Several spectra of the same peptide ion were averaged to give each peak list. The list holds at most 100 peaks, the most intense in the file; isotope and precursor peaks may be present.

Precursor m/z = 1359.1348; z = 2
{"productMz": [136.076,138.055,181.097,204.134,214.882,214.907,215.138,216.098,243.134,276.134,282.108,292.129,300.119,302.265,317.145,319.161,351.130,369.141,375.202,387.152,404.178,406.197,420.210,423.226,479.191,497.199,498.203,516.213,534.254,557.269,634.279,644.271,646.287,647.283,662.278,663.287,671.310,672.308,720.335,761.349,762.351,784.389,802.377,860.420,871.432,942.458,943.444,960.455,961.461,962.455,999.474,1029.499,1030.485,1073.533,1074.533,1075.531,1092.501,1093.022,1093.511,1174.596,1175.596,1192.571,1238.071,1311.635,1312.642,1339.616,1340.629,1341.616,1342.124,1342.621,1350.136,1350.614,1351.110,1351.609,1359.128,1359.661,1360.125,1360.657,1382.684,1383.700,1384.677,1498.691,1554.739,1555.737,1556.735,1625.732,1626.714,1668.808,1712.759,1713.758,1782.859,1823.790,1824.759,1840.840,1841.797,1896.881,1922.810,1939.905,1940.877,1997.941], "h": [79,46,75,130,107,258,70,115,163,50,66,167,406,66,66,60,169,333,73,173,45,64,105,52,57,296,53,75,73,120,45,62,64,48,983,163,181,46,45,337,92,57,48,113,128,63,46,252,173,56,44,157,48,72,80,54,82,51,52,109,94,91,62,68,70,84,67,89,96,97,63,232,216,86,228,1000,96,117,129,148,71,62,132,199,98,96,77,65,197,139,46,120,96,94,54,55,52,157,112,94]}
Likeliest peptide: LEYQWTNN[+0.9840]IGDAHTIGTRPDNGML
Certainty: 60%
Not ruled out: LEYQWTN[+0.9840]NIGDAHTIGTRPDNGML 25%; LEYQWTNNIGDAHTIGTRPDN[+0.9840]GML 10%
The doubt is over which residue is modified.
Fragment assignments, taking the likeliest candidate: imm(Y) at 136.076, a(2) at 215.138, b(2) at 243.134, b(3) at 406.197, b(4) at 534.254, y(6) at 646.287, y(6) 13C at 647.283, b(5) at 720.335, y(7)-H2O at 784.389, y(7) at 802.377, y(9)-H2O at 942.458, y(9)-NH3 at 943.444, y(9) at 960.455, y(9) 13C at 961.461, y(9) 13C2 at 962.455, y(19)(2+) at 999.474, y(10) at 1073.533, y(10) 13C at 1074.533, y(10) 13C2 at 1075.531, y(20)(2+) at 1092.501, y(11) at 1174.596, y(11) 13C at 1175.596, y(22)(2+) at 1238.071, y(12) at 1311.635, y(12) 13C at 1312.642, precursor-H2O(2+) at 1350.136, precursor-NH3(2+) at 1350.614, precursor-NH3(2+) 13C at 1351.110, precursor-NH3(2+) 13C2 at 1351.609, precursor(2+) at 1359.128, y(13) at 1382.684, y(13) 13C at 1383.700, y(15) at 1554.739, y(15) 13C at 1555.737, y(15) 13C2 at 1556.735, b(14)-H2O at 1626.714, y(17) at 1782.859, y(18) at 1896.881, y(19) at 1997.941

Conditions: Sample source (organism): Escherichia coli. The experiment used HCD for fragmentation.